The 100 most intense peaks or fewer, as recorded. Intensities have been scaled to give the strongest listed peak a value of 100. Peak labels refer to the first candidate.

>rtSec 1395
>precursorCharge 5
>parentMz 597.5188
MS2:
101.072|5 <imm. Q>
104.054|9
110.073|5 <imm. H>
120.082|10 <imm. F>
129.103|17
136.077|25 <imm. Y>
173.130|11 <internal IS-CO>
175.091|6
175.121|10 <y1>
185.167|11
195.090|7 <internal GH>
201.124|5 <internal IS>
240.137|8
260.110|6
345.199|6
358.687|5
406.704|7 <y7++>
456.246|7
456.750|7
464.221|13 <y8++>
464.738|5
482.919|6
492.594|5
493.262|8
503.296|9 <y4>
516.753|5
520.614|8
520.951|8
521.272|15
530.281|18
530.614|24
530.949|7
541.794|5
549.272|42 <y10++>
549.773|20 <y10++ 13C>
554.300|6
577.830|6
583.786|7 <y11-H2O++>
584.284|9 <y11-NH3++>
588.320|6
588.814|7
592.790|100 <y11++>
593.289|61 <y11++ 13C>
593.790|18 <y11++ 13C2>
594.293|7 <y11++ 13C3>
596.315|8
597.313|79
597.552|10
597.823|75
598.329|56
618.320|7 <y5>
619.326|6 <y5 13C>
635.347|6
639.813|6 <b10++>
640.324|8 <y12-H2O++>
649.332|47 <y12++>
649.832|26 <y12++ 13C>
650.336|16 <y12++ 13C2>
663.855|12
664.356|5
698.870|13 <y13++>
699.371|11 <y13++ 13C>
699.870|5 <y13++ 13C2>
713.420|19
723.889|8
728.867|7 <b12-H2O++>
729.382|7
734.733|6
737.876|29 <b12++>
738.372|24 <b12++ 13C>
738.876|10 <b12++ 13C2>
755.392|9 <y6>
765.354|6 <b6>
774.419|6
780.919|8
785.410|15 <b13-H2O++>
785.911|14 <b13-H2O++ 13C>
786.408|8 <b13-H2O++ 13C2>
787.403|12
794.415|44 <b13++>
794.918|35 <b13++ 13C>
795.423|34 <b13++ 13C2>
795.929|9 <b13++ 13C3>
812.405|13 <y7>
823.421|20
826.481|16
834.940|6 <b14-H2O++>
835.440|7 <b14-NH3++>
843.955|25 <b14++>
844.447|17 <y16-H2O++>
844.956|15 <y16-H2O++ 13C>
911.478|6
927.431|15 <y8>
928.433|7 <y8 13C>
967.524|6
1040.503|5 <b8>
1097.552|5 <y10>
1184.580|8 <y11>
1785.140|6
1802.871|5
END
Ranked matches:
  YSQKEEFKHTPVIVISGLDGHDQSIR (prob. 90%)
Mods: none; Formula: C132H207N37O42; Mass error: +12.6 ppm; Intensity explained: 60%; Bond coverage: 14 of 25; Observed mass: 2982.558 Da; Stretches of unproven order: Y1-E6, F7-K8, H9-T10, P11-V12, G17-L18, Q23-I25

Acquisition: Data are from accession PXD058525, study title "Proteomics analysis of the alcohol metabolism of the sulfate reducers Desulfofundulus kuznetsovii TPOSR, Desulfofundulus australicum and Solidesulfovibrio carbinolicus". The proteins underwent trypsin digestion. Precursors were fragmented using HCD; instrument: Orbitrap Exploris 480.